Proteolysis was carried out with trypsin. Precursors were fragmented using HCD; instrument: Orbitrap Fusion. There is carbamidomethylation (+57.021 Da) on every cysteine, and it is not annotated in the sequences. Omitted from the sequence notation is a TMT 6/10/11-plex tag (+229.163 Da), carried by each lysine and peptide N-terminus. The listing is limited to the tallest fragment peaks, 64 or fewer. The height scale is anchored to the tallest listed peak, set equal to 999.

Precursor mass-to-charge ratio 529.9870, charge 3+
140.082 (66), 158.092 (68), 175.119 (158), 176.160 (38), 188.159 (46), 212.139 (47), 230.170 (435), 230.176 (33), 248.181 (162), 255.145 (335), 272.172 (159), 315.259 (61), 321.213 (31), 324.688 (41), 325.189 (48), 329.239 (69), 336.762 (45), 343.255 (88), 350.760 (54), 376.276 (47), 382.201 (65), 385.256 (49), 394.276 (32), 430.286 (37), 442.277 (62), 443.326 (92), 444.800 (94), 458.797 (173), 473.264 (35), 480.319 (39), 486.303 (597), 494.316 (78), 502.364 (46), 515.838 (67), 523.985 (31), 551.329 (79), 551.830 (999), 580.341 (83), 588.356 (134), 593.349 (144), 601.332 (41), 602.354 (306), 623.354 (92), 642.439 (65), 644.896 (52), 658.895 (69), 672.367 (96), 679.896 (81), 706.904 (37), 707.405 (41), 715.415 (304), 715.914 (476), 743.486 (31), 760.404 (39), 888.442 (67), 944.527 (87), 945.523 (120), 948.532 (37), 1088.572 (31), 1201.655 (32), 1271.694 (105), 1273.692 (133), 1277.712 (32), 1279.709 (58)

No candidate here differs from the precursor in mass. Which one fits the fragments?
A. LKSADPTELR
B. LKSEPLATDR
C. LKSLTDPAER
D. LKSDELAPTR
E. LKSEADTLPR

E, namely LKSEADTLPR. Compare the matched b and y ions: 6 for A, 8 for B, 6 for C, 6 for D and 16 for E.

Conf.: confident, 99%
Identified fragments: b6++ = 551.830 | y4+ = 486.303 | whole tag = 230.170 | y2-NH3+ = 255.145 | b7++ = 602.354 | b4++ = 458.797 | y2+ = 272.172 | y1+ = 175.119 | b7-H2O++ = 593.349 | y6+ = 672.367 | y9++ = 623.354 | b1+ = 343.255 | b5++ = 494.316 | b8++ = 658.895 | y1-NH3+ = 158.092 | y8+ = 888.442 | a1+ = 315.259 | b2++ = 350.760 | y3+ = 385.256 | y5+ = 601.332 | b3++ = 394.276 | precursor-H2O+++ = 523.985